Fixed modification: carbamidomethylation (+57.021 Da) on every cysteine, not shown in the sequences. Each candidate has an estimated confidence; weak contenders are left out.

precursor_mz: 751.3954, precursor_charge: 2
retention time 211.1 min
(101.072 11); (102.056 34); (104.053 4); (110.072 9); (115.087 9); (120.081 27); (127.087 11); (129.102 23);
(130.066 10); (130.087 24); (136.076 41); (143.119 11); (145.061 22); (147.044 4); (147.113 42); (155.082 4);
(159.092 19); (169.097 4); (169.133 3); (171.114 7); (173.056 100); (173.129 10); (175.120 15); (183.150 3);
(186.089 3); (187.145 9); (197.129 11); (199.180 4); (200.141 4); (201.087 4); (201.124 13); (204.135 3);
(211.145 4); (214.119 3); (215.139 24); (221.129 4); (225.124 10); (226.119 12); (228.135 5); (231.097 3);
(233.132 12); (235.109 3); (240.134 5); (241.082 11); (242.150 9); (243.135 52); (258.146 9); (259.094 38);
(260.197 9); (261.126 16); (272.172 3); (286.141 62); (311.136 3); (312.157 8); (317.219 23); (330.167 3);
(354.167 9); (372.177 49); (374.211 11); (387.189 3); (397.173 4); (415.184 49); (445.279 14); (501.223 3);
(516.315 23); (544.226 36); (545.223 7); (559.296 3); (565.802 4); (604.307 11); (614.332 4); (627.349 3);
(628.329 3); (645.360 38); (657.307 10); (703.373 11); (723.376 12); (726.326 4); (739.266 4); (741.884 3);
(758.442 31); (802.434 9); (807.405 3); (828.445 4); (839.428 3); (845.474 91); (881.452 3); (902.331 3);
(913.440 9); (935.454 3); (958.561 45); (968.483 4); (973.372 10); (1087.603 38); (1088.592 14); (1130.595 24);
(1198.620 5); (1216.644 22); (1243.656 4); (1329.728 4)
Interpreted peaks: [(147.113, "y1 +K"), (260.197, "y2 +I"), (317.219, "y3 +G"), (445.279, "y4 +Q"), (516.315, "y5 +A"), (645.360, "y6 +E"), (758.442, "y7 +L"), (845.474, "y8 +S"), (958.561, "y9 +L"), (1087.603, "y10 +E"), (1216.644, "y11 +E"), (1329.728, "y12 +L"), (173.056, "b1 +[Carbamyl]-E"), (286.141, "b2 +L"), (415.184, "b3 +E"), (544.226, "b4 +E"), (657.307, "b5 +L"), (129.102, "y1-H2O"), (130.087, "y1-NH3"), (627.349, "y6-H2O"), (628.329, "y6-NH3"), (828.445, "y8-NH3"), (397.173, "b3-H2O"), (726.326, "b6-H2O"), (145.061, "a1"), (258.146, "a2"), (387.189, "a3"), (143.119, "internal GI-CO"), (171.114, "internal GI"), (173.129, "internal LS-CO"), (186.089, "internal QG"), (201.087, "internal EA"), (201.124, "internal LS"), (215.139, "internal LE-CO"), (225.124, "internal LE-H2O"), (231.097, "internal EE-CO"), (241.082, "internal EE-H2O"), (243.135, "internal LE"), (259.094, "internal EE"), (312.157, "internal ELS-H2O"), (330.167, "internal ELS"), (354.167, "internal LEE-H2O"), (372.177, "internal LEE"), (101.072, "imm. Q"), (102.056, "imm. E")]
Sequence: [Carbamyl]-ELEELSLEAQGIK
Confidence: confident, 99%
Modified residues: carbamylation on the N-terminus | Elemental formula: C64H108N16O25 | Calculated monoisotopic mass: 1500.7672 Da | Error: +6.1 ppm | Matched intensity: 70% | Taxon: Homo sapiens | Measured neutral mass: 1500.776 Da | Order not shown by the fragments: none

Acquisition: The analysed material came from Homo sapiens. The proteins underwent trypsin digestion. Fragmentation technique: HCD.